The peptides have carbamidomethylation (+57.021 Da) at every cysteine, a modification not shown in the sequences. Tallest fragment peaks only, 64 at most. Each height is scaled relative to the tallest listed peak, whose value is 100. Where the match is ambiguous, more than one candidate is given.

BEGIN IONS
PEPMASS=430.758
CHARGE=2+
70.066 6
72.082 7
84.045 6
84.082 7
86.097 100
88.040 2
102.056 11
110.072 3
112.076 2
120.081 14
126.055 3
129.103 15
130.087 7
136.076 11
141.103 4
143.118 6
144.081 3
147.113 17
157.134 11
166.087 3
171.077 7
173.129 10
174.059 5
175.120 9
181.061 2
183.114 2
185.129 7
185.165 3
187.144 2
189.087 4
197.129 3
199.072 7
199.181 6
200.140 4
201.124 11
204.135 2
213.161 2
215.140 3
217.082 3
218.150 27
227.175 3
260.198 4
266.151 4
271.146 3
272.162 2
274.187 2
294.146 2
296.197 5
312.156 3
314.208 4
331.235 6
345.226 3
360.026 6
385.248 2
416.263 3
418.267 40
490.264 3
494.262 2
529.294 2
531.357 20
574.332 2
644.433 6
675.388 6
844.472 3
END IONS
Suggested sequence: ESLLSIAK [very high, 99%]
Mods: none
Share of listed intensity explained: 67%
Protein match: T-complex protein 1 subunit alpha (SMACR_01159, A0A8S8ZE46)
Location: 146-153
Species: Sordaria macrospora
Order not fixed by the main ion series: E1-S2
Ions assigned: 84.045 is immonium E-H2O, 84.082 is immonium K-NH3, 86.097 is immonium L/I, 102.056 is a1, 129.103 is y1-H2O, 130.087 is y1-NH3, 147.113 is y1, 157.134 is int(IA-CO), 185.129 is int(IA), 189.087 is a2, 199.072 is b2-H2O, 199.181 is int(LL-CO), 200.140 is y2-H2O, 201.124 is y2-NH3, 217.082 is b2, 218.150 is y2, 227.175 is int(LL), 272.162 is int(SIA), 312.156 is b3-H2O, 314.208 is y3-NH3, 331.235 is y3, 385.248 is int(LSIA), 418.267 is y4, 531.357 is y5, 644.433 is y6

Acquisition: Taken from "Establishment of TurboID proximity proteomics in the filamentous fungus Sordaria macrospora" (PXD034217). The sample was sourced from Sordaria macrospora. Experimental condition: material: mycelium; medium: Sordaria Westergaard's medium with 50 nM biotin and 40 mg/L arginine; time: 4 days growth; treatment: biotin boost 10 µM, 30 min; extract: biotin affinity purification (Strep-Tactin). Proteins were cut into peptides with trypsin. Data were collected on Q Exactive HF. Fragment peaks have been charge-reduced to 1+ wherever their charge could be determined.